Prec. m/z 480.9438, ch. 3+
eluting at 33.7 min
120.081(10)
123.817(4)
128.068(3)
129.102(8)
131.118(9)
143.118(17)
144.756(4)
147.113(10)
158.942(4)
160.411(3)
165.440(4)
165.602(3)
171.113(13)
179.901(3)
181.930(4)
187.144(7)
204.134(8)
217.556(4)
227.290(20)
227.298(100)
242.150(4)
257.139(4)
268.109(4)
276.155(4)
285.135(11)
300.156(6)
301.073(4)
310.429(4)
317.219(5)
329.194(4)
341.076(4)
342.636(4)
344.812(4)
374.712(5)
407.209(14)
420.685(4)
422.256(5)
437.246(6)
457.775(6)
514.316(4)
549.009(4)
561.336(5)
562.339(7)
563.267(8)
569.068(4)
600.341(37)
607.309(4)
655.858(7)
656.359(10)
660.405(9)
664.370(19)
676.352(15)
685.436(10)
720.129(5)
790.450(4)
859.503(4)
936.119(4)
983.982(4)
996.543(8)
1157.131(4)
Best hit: IQGDLAGRAEILGK (confidence 99%)
Mods: none; Monoisotopic mass: 1439.8096 Da; Share of listed intensity explained: 25%; Measured neutral mass: 1439.810 Da; Order not fixed by the main ion series: G3-D4, G7-I11
Labelled peaks: {"y_1+": 147.113, "y_2+": 204.134, "y_3+": 317.219, "y_8++": 422.256, "y_9++": 457.775, "y_10++": 514.316, "y_12++": 600.341, "y_13++": 664.370, "b_2+": 242.150, "y_1-H2O+": 129.102, "y_13-NH3++": 655.858, "int. DLA": 300.156, "y_13-NH3++ M+1": 656.359}

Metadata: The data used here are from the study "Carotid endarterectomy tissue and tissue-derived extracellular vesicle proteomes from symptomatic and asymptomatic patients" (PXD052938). Species of origin: Homo sapiens. The proteins had been digested by trypsin. Spectra were acquired by HCD fragmentation; the instrument was Orbitrap Exploris 480.